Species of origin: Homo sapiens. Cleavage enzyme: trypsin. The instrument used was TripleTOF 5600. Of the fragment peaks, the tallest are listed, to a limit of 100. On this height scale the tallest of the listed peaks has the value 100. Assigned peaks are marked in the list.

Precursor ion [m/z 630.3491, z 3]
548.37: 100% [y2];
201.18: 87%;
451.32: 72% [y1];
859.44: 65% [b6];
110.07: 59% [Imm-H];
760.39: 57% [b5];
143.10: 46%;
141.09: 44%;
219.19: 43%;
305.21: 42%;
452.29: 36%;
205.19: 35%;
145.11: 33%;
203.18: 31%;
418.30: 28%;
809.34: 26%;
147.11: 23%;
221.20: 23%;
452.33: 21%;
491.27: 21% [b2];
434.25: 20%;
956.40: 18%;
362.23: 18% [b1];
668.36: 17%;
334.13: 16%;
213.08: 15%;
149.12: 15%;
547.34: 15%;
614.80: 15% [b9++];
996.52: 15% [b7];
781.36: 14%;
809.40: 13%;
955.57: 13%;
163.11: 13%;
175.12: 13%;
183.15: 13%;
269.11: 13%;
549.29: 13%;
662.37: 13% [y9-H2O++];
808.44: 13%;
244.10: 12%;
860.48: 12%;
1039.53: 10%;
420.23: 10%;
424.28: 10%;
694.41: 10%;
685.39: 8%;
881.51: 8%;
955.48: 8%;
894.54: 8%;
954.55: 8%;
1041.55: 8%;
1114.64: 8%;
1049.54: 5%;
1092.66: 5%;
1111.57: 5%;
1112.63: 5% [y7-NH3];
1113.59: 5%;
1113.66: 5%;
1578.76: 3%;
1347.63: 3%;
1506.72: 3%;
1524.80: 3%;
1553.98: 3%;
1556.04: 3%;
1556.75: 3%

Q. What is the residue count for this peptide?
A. Peptide length = 12 residues.

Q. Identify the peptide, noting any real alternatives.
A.
#1 (itraq8)-GEGPDVHMTLPK(itraq8) - 98%

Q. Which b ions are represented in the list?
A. b1, b2, b5, b6, b7 and b9.